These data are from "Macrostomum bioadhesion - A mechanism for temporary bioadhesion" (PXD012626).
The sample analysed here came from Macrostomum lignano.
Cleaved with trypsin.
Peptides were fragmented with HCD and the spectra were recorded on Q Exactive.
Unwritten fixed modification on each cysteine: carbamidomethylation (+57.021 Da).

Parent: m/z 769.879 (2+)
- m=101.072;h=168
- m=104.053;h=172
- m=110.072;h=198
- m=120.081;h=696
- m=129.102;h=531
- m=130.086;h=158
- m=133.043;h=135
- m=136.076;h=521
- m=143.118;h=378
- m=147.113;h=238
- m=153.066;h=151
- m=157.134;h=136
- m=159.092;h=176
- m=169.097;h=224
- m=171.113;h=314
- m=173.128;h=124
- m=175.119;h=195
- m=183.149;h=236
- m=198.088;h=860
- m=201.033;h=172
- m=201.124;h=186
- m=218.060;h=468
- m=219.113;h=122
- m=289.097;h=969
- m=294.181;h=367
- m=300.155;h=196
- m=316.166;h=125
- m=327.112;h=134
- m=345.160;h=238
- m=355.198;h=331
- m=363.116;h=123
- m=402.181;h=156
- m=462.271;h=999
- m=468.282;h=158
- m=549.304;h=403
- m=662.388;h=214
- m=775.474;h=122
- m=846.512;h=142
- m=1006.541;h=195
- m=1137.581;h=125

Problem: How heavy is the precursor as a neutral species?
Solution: Mass (neutral) 1537.743 Da, computed as (m/z − 1.00728) × 2.

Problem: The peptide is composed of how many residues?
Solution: Number of residues: 14.

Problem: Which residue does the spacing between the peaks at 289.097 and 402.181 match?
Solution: The interval measures 113.084 and matches leucine or isoleucine (L/I), residue mass 113.084.

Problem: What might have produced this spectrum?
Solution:
#1 GCALMCAILSPAFK (secure)

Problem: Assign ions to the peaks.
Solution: 104.053 immonium M, 120.081 immonium F, 129.102 y1-H2O, 130.086 y1-NH3, 133.043 immonium C(cam), 147.113 y1, 169.097 internal-PA, 173.128 internal-LS-CO, 201.124 internal-LS, 218.060 b2, 219.113 internal-AF, 289.097 b3, 294.181 y2, 316.166 internal-PAF, 345.160 internal-CAL, 363.116 internal-MCA, 402.181 b4, 462.271 y4, 549.304 y5, 662.388 y6, 775.474 y7, 846.512 y8, 1006.541 y9, 1137.581 y10

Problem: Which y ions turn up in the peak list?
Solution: y1, y2, y4, y5, y6, y7, y8, y9 and y10.

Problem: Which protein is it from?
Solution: Reverse transcriptase domain-containing protein (A0A1I8JGQ5), residues 1110 to 1123; number of other genes with the same peptide: 6.

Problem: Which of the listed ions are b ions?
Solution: b2, b3 and b4.

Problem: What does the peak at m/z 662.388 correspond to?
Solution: The peak at m/z 662.388 is assigned to y6, which represents the last 6 residues (LSPAFK), charge 1+.